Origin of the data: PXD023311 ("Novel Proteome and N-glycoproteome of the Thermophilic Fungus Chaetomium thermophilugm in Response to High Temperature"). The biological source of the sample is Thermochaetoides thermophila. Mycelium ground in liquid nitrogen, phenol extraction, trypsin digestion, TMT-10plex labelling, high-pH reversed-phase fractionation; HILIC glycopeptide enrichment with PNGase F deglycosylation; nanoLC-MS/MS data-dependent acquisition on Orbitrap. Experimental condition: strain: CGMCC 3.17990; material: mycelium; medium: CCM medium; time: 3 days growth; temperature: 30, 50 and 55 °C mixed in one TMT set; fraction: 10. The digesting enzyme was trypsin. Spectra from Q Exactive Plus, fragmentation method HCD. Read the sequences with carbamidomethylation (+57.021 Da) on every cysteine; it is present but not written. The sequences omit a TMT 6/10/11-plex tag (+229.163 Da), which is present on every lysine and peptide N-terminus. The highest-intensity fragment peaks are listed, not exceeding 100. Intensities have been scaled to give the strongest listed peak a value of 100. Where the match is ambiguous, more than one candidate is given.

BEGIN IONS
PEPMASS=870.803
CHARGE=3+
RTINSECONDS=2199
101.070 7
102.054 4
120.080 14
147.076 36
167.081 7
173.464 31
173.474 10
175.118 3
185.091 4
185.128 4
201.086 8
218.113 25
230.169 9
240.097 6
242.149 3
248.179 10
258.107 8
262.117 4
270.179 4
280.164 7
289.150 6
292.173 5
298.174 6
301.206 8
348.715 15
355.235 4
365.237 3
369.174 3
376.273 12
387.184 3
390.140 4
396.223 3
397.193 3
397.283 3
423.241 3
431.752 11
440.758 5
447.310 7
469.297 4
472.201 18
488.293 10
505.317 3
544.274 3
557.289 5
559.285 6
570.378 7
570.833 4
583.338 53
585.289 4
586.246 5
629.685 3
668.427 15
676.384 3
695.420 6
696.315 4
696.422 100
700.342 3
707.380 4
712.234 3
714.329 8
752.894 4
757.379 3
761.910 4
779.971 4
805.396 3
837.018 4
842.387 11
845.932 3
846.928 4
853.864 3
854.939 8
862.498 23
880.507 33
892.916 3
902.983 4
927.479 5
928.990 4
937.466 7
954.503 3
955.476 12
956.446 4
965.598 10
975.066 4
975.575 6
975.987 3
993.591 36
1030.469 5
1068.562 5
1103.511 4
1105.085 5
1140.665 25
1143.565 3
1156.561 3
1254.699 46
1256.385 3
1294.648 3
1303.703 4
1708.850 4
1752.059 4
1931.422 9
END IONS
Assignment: APANLPSIFNPTSADIEQLLAAQ
Estimated probability: 0.99
Modified residues: only the fixed ones | Molecular formula: C114[13C]4H189N28[15N]O37 | Cleavages seen: 11 of 22 | Order taken from the database: P2-A3, P6-S7, P11-L20
Annotation: 147.076 y1, 218.113 y2, 289.150 y3, 301.206 b1, 469.297 b3, 583.338 b4, 696.422 b5, 880.507 b7, 993.591 b8, 1140.665 b9, 1254.699 b10, 201.086 y2-NH3, 862.498 b7-H2O, 975.575 b8-H2O, 668.427 a5, 965.598 a8, 167.081 internal PS-H2O, 185.091 internal PS, 185.128 internal LA, 240.097 internal EQ-H2O, 242.149 internal QL, 258.107 internal EQ, 262.117 internal FN, 280.164 internal LPS-H2O, 298.174 internal LPS, 355.235 internal QLL, 387.184 internal SADI, 396.223 internal PANL, 472.201 internal PTSAD, 559.285 internal PSIFN, 585.289 internal PTSADI, 101.070 immonium Q, 102.054 immonium E, 120.080 immonium F, 230.169 whole tag